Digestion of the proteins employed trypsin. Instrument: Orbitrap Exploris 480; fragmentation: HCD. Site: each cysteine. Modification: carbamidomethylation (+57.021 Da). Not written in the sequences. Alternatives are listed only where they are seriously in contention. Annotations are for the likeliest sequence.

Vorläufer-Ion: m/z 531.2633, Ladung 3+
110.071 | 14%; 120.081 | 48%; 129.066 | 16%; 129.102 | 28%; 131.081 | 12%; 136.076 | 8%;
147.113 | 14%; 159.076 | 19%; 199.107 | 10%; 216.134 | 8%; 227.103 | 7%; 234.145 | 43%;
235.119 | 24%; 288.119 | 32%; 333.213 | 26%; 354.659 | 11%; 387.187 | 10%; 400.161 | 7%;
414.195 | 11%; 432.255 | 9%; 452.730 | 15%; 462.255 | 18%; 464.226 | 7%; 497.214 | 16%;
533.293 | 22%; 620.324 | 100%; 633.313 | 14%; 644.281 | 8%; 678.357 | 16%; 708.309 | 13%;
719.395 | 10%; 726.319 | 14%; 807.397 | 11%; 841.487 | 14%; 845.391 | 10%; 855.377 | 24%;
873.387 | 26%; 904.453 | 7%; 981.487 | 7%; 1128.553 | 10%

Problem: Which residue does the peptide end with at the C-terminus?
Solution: Lysine [K].

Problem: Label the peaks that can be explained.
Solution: 110.071 is immonium H | 120.081 is immonium F | 129.066 is b2 | 129.102 is y1-H2O | 131.081 is internal-SA-CO | 147.113 is y1 | 159.076 is internal-SA | 199.107 is internal-TP | 216.134 is y2-H2O | 234.145 is y2 | 235.119 is internal-PH | 288.119 is internal-SAE | 333.213 is y3 | 354.659 is b7-H2O++ | 387.187 is internal-VSAE | 400.161 is internal-HFD | 462.255 is y4 | 464.226 is b5 | 497.214 is internal-PHFD | 533.293 is y5 | 620.324 is y6 | 633.313 is y11++ | 644.281 is internal-PHFDF | 708.309 is b7-H2O | 719.395 is y7 | 726.319 is b7 | 845.391 is a8 | 855.377 is b8-H2O | 873.387 is b8 | 981.487 is y9 | 1128.553 is y10

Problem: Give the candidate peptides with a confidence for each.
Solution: GATPHFDFVSAEVSK - firm, 99%

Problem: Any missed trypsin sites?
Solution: It has none.